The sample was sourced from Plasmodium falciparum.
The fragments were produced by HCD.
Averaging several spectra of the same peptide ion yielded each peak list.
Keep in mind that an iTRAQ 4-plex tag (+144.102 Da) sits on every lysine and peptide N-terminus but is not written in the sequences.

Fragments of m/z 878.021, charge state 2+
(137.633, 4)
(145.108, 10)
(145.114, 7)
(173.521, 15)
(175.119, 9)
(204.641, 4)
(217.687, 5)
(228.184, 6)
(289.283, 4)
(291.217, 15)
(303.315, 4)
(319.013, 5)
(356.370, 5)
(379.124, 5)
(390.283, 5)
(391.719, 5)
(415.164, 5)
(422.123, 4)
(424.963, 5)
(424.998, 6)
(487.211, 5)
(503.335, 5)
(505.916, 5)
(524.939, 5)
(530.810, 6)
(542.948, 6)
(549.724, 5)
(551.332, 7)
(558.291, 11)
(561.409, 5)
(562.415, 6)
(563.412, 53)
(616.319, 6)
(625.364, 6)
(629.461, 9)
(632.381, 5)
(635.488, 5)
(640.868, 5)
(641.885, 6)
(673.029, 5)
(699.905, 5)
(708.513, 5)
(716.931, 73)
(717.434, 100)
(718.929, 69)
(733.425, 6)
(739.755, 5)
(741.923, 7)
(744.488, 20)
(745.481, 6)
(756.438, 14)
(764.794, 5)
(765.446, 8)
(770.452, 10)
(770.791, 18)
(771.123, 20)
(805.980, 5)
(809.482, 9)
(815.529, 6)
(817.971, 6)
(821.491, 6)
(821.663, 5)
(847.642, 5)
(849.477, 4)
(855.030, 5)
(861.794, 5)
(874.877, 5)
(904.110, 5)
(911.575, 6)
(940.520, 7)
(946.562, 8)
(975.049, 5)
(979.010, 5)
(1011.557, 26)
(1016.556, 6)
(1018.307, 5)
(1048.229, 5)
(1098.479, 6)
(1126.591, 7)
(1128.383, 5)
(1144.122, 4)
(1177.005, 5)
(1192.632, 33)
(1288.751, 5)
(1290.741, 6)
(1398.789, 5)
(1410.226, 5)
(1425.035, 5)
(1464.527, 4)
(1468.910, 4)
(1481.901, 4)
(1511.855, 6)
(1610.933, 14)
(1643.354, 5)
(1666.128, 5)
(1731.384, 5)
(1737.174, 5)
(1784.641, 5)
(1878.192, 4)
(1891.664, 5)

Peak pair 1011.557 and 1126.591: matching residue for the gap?
gap=115.034; residue=aspartate (D); residue mass=115.027

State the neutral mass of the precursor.
The expression (m/z − 1.00728) × 2 evaluates to 1754.027 Da.

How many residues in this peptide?
The peptide has 10 residues.

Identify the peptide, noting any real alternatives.
- VLKDAMMDKK	very strong

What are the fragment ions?
y1+ 291.217
y2+ 563.412
y4+ 809.482
y5+ 940.520
y6+ 1011.557
y7+ 1126.591
y8+ 1398.789
y8++ 699.905
y9+ 1511.855
y9++ 756.438
b3+ 629.461
b4+ 744.488
b5+ 815.529
b6+ 946.562
b8+ 1192.632
intact tag 145.108
b4+ iso1 745.481

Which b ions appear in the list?
b3, b4, b5, b6 and b8.